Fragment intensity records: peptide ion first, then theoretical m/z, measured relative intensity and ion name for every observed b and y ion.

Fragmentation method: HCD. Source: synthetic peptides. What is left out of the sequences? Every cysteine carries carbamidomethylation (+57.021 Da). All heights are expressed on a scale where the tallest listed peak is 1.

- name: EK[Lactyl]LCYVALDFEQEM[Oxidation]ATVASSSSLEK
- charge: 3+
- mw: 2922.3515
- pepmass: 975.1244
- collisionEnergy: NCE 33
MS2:
147.113,0.46 "y1+"
276.155,0.26 "y2+"
330.166,1.00 "b2+"
389.239,0.22 "y3+"
443.250,0.41 "b3+"
476.271,0.32 "y4+"
678.322,0.23 "y13++"
808.405,0.22 "y8+"
865.412,0.22 "b6+"
1079.515,0.79 "y20++"

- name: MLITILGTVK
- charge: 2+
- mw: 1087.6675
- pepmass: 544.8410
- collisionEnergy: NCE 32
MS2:
147.113,1.00 "y1+"
245.132,0.90 "b2+"
246.181,0.12 "y2+"
347.229,0.29 "y3+"
358.216,0.05 "b3+"
404.250,0.71 "y4+"
517.334,0.21 "y5+"
630.419,0.33 "y6+"
731.466,0.99 "y7+"
844.550,0.61 "y8+"
957.634,0.41 "y9+"

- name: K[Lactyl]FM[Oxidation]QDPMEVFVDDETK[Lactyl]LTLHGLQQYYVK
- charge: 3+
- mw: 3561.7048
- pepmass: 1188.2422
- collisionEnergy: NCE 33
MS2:
147.113,0.37 "y1+"
246.181,0.21 "y2+"
348.192,1.00 "b2+"
409.245,0.30 "y3+"
495.227,0.71 "b3+"
572.308,0.25 "y4+"
623.286,0.21 "b4+"
700.366,0.22 "y5+"
738.313,0.57 "b5+"
998.531,0.83 "y8+"
1062.036,0.14 "y17++"
1135.589,0.70 "y9+"
1185.105,0.17 "y19++"
1234.639,0.20 "y20++"
1248.674,0.24 "y10+"
1349.721,0.45 "y11+"
1413.207,0.38 "y23++"
1462.805,0.34 "y12+"
1763.969,0.14 "y14+"